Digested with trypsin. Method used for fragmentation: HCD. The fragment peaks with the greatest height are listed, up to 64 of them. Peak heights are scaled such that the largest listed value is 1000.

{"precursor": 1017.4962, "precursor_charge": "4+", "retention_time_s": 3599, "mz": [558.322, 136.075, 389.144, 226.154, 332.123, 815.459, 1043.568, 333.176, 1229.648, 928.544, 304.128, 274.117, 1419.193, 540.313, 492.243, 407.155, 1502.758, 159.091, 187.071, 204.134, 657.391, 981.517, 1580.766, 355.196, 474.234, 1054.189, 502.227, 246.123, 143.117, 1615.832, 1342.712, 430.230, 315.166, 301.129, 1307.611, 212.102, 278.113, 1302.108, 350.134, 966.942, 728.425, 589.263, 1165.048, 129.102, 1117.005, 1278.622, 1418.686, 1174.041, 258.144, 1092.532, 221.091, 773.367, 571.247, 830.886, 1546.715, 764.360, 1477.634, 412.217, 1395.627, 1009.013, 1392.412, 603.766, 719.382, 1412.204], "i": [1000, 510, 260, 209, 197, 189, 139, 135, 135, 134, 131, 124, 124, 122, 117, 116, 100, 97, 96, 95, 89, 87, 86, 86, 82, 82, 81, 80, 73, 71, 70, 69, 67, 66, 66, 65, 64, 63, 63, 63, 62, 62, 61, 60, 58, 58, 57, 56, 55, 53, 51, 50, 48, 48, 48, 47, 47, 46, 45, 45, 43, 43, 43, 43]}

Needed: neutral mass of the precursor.
M = (m/z − 1.00728) × 4 = 4065.956 Da.

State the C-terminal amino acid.
That is lysine (K).

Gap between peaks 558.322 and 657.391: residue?
Observed 99.069, residue mass 99.068, matched to valine (V).

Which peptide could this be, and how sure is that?
EGYGLSWNPNLSGHLLSASDDHTIC(cam)LWDISAVPKEGK (almost certain, 99%)

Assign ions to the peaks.
558.32 y5, 136.08 imm Y, 389.14 b4-H2O, 226.15 PK internal, 332.12 b3-H2O, 815.46 y8, 1043.57 y10, 333.18 y3, 1229.65 y11, 928.54 y9, 274.12 SW internal, 1419.19 y26++ isotope, 540.31 y5-H2O, 407.16 b4, 1502.76 y13, 159.09 imm W, 187.07 b2, 204.13 y2, 657.39 y6, 1580.77 y29++, 355.20 PKE internal, 1054.19 y29+++, 502.23 b5-H2O, 246.12 SW-CO internal, 1615.83 y14, 315.17 y3-H2O, 301.13 WN internal, 1307.61 b36+++, 212.10 NP internal, 278.11 GYG internal, 350.13 b3, 728.43 y7, 589.26 b6-H2O, 1165.05 y21++, 129.10 y1-H2O, 1418.69 y26++, 258.14 KE internal, 221.09 GY internal, 412.22 PNLS internal